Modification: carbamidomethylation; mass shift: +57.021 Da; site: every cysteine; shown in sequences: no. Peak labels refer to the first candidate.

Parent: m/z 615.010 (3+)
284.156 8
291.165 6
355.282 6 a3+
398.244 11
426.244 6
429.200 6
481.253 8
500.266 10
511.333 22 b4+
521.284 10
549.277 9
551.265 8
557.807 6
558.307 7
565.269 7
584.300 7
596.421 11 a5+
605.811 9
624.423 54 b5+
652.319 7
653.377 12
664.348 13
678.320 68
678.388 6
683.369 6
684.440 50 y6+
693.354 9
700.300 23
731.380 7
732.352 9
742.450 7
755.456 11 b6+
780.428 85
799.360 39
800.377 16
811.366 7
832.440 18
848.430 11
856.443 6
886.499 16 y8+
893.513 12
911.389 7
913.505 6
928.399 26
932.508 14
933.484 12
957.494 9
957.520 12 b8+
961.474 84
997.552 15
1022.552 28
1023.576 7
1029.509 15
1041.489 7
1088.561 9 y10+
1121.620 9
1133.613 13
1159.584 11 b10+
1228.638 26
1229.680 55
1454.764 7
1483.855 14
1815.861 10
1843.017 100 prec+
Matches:
1. RLIQLMSDSDPLKAQK (prob. 90%)
Chemical formula: C79H139N23O25S
Intensity explained: 26%
Backbone bonds with an ion: 5 of 15
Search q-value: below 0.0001
Measured neutral mass: 1842.008 Da
Residues the ladder does not order: R1-Q4, S7-D8, S9-D10, P11-K16

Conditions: organism=Chryseobacterium nematophagum. Sample conditions: material: culture supernatant (secreted proteins); genotype: wild type; time: overnight culture; extract: TCA precipitation. Cleavage enzyme: trypsin. Measured on timsTOF HT.